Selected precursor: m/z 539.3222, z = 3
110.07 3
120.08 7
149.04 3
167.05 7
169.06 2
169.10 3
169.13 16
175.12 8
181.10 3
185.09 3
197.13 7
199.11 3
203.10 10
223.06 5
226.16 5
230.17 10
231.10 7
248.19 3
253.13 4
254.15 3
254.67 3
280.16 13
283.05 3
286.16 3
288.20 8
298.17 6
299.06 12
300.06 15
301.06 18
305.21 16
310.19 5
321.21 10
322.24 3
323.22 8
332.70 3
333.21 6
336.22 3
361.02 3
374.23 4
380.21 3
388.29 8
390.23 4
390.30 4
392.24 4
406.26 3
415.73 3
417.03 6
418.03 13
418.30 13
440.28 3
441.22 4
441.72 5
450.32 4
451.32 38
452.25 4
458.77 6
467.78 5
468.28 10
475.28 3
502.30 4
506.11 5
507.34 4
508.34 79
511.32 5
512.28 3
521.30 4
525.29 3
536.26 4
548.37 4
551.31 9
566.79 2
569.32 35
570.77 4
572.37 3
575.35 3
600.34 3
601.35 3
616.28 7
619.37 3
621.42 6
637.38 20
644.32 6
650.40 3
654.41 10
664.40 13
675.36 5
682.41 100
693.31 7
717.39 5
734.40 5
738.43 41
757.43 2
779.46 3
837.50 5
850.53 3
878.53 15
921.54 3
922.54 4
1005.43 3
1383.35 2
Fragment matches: 451.32 (y1); 226.16 (y1^2); 508.34 (y2); 254.67 (y2^2); 637.38 (y3); 738.43 (y4); 837.50 (y5); 467.78 (y6^2); 468.28 (b1); 569.32 (b2); 682.41 (b3); 779.46 (b4); 878.53 (b5); 619.37 (y3-18); 310.19 (y3-18^2); 458.77 (y6-18^2); 551.31 (b2-18); 664.40 (b3-18); 440.28 (a1); 654.41 (a3); 850.53 (a5); 169.13 (PV-28 internal); 197.13 (PV internal); 203.10 (TE-28 internal); 231.10 (TE internal); 280.16 (PVT-18 internal); 298.17 (PVT internal); 305.21 (tag ion)
Rank 1: [+304.2071]-YTLPVTEGK[+304.2071] (very strong, 99%)
PTMs: a TMTpro tag on the N-terminus and a TMTpro tag on K9
Elemental formula: C62[13C]14H124N12[15N]4O21
Calculated monoisotopic mass: 1614.9478 Da
Precursor mass error: -1.9 ppm
Intensity explained: 58%
Backbone bonds with an ion: 8 of 8
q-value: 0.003
Observed mass: 1614.945 Da
Residues the ladder does not order: none

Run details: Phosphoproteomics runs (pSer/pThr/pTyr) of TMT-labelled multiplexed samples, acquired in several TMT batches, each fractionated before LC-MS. Experimental condition: fraction: 1. Protease for the digest: trypsin. MS2 fragmentation method: HCD.